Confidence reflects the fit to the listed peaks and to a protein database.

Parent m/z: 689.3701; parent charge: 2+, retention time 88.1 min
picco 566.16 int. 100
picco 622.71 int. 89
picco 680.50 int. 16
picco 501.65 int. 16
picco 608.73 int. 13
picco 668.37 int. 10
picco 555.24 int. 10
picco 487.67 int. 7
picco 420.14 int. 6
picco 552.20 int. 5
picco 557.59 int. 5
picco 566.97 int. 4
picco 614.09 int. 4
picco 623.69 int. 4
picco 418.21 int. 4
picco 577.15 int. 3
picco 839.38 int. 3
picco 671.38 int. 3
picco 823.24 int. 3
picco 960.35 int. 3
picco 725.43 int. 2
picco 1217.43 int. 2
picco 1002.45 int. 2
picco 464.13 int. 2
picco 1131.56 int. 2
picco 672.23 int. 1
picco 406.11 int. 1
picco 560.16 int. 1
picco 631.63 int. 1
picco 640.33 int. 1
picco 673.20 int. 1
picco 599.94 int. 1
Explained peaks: 823.24 = y7; 960.35 = y8; 418.21 = b1; 555.24 = b2; 668.37 = b3; 725.43 = b4; 839.38 = b5; 420.14 = b5++; 1002.45 = b6; 501.65 = b6++; 1131.56 = b7; 566.16 = b7++; 622.71 = b8++; 640.33 = a3; 680.50 = precursor-H2O++
Matches:
1. (+304.21)-IHIGNYEID: 99%
Modified residues: a TMTpro tag on the N-terminus; Monoisotopic mass: 1376.7261 Da; Precursor mass error: -0.3 ppm; Matched intensity: 81%; Bonds covered: 8 of 8; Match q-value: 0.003; Protein match: Histone acetyltransferase KAT8 (KAT8, Q9H7Z6); Protein positions: 182-190; Species: Homo sapiens; Measured neutral mass: 1376.726 Da; Cleavage: one end was not made by the enzyme

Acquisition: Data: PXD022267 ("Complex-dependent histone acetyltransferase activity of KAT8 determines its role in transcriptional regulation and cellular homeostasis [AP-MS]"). The sample analysed here came from Homo sapiens. The sample: strain: THP-1; material: cells, anti-FLAG immunoprecipitate; treatment: anti-FLAG pull-down; mixed bait: parental, FLAG-KANSL2, FLAG-KANSL3, FLAG-KAT8. The digestion used trypsin. Measured on Orbitrap Fusion Lumos (CID). Fragments were measured at unit resolution, so match them within 0.5 m/z.